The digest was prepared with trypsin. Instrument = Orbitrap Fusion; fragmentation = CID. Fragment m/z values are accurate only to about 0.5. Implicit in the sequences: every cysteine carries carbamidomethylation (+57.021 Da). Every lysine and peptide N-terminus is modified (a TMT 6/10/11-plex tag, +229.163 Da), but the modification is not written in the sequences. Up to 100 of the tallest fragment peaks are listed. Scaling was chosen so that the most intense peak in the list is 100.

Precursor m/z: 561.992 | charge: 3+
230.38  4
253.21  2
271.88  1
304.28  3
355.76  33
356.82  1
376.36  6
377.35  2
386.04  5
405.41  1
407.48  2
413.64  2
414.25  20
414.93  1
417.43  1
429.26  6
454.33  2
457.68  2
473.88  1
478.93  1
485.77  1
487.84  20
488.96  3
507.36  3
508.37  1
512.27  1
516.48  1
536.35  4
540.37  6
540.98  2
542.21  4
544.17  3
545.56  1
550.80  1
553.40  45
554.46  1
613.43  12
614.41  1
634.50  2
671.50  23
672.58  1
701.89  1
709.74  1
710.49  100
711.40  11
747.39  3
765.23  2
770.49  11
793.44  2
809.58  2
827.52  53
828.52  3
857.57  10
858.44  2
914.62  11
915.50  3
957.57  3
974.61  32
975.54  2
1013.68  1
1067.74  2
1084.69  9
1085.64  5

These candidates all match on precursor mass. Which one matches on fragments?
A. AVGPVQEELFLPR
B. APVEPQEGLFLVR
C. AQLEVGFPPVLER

Chosen: C (AQLEVGFPPVLER).

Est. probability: 99%
What each peak is: y2 304.28, y6(2+) 355.76, b6(2+) 414.25, b7(2+) 487.84, y9(2+) 507.36, b8(2+) 536.35, y5 613.43, y5 isotope 614.41, b10(2+) 634.50, b4 671.50, b4 isotope 672.58, y6 710.49, y6 isotope 711.40, b5 770.49, b6 827.52, b6 isotope 828.52, y7 857.57, y7 isotope 858.44, y8 914.62, y8 isotope 915.50, b7-NH3 957.57, b7 974.61, b7 isotope 975.54, y9 1013.68